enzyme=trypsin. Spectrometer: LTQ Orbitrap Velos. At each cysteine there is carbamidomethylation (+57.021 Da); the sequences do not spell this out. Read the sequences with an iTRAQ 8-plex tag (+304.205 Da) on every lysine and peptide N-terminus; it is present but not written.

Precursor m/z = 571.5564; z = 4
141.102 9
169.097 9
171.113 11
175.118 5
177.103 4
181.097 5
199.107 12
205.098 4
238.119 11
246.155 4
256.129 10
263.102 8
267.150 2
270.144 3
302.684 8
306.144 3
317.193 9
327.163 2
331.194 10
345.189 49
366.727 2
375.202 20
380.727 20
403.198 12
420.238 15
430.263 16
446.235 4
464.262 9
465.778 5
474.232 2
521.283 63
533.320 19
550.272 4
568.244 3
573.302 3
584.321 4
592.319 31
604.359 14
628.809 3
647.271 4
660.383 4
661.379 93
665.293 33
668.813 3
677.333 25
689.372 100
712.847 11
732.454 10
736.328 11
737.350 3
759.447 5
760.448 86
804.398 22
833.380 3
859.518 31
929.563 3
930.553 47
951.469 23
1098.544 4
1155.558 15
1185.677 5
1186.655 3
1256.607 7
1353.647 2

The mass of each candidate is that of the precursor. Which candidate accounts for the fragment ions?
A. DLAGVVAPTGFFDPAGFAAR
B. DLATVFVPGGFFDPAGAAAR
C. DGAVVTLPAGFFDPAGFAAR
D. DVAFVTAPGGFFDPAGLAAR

Answer A: DLAGVVAPTGFFDPAGFAAR. Ion types: b and y; matched: 25 for A, 6 for B, 14 for C and 4 for D.

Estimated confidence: 99%
Marked peaks:
689.372 y7
661.379 b4
760.448 b5
521.283 y5
345.189 y7++
930.553 b7
665.293 int. PTGFFD
859.518 b6
592.319 y6
677.333 y13++
951.469 y9
804.398 y8
533.320 b2
1155.558 y11
420.238 b1
604.359 b3
199.107 int. PT
403.198 int. PTGF
171.113 int. VA
238.119 int. PTG-H2O
712.847 y14++
732.454 a5
256.129 int. PTG
317.193 y3
464.262 y4
141.102 int. AP-CO
169.097 int. AP
263.102 int. FD
1256.607 y12
181.097 int. PT-H2O
1185.677 b10
175.118 y1
177.103 int. GF-CO
1098.544 y10
205.098 int. GF
246.155 y2
668.813 y13-NH3++
306.144 int. TGF
628.809 y12++
270.144 int. APT
327.163 int. APTG
1353.647 y13